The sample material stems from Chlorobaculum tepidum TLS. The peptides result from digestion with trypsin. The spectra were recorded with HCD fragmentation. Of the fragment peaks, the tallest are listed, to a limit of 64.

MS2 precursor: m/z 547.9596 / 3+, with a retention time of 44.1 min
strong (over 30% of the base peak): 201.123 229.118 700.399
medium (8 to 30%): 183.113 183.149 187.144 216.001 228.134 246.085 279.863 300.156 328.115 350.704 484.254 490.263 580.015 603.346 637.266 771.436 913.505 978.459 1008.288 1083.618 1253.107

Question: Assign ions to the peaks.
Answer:
* 490.263 = y_4
* 603.346 = y_5 +I
* 700.399 = y_6 +P
* 350.704 = y_6++
* 771.436 = y_7 +A
* 913.505 = y_9 +AA
* 1083.618 = y_11 +VA
* 229.118 = b_2 +DL
* 300.156 = b_3 +A
* 201.123 = a_2
* 228.134 = internal QV

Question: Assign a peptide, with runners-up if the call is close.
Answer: DLAMQVAAAAPIEVSR - 99%

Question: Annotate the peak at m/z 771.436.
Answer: The peak at m/z 771.436 belongs to y_7, i.e. the last 7 residues (APIEVSR), charge 1+.

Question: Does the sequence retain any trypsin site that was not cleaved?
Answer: Missed sites: 0.